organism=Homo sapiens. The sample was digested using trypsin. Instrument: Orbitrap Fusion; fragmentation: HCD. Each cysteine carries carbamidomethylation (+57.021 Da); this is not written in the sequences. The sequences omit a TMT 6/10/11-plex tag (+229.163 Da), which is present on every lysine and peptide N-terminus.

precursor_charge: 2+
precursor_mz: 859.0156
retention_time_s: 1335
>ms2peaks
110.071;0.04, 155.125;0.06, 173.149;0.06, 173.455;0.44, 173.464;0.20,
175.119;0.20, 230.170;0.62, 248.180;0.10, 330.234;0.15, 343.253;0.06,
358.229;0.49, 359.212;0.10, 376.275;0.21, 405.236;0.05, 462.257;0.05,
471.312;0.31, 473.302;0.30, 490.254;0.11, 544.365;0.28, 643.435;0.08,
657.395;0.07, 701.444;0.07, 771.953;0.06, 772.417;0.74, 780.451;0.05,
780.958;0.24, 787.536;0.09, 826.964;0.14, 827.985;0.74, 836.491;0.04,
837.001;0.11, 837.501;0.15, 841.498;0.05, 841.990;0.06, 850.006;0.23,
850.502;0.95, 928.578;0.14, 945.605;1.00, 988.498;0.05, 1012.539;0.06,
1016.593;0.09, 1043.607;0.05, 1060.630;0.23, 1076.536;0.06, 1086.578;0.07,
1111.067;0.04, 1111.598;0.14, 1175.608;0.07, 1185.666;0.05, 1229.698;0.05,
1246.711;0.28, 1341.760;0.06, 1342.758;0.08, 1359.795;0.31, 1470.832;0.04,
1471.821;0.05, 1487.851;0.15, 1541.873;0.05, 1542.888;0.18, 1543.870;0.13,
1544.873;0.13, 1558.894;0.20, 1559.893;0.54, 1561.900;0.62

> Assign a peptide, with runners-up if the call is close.
* QLWDGTGVVKR - 99%

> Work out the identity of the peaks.
mz,ion
175.119,y1
230.170,intact tag
330.234,a1
358.229,b1
471.312,b2
473.302,y7(2+)
657.395,b3
771.953,b10(2+)
772.417,b4
787.536,y5
850.006,precursor-H2O(2+)
850.502,precursor-NH3(2+)
928.578,y7-NH3
945.605,y7
1043.607,y8-NH3
1060.630,y8
1086.578,b8
1246.711,y9
1342.758,y10-NH3
1359.795,y10

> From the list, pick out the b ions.
b1, b2, b3, b4, b8 and b10.

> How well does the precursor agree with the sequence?
m/z (calc) = 859.0117; error = +4.5 ppm.

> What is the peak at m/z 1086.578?
m/z 1086.578 is b8: the first 8 residues (QLWDGTGV), charge 1+.